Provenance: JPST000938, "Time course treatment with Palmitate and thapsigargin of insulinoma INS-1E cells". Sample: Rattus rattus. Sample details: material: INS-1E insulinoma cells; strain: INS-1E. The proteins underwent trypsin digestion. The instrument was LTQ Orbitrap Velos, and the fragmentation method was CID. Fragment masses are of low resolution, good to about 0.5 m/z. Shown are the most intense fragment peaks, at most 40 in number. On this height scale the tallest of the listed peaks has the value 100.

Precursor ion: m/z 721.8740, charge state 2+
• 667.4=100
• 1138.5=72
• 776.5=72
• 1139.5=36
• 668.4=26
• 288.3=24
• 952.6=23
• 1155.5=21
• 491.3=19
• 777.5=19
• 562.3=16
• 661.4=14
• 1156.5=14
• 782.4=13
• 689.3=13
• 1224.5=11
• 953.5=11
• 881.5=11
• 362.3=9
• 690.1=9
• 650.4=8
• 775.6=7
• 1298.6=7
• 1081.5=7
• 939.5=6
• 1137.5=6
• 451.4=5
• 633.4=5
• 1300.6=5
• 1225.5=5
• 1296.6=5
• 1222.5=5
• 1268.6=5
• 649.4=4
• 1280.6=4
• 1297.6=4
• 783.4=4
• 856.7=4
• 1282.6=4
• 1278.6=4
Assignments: 288.3 -> y2 | 362.3 -> b1 | 491.3 -> b2 | 562.3 -> b3 | 633.4 -> a4 | 649.4 -> y5-18 | 650.4 -> y5-17 | 661.4 -> b4 | 667.4 -> y5 | 668.4 -> y5 M+1 | 776.5 -> b5 | 777.5 -> b5 M+1 | 782.4 -> y6 | 783.4 -> y6 M+1 | 881.5 -> y7 | 939.5 -> b6 | 952.6 -> y8 | 953.5 -> y8 M+1 | 1081.5 -> y9 | 1137.5 -> b8-18 | 1155.5 -> b8 | 1156.5 -> b8 M+1 | 1268.6 -> b9
ID: [+304.2054]-GEAVDYSELR, probability 0.99
Calculated mass: 1441.7356 Da
Precursor mass error: -1.5 ppm
Share of listed intensity explained: 68%
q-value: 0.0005
From protein: Histone acetyltransferase KAT6A (Kat6a, Q5TKR9)
Residues: 427-436
Precursor neutral mass: 1441.733 Da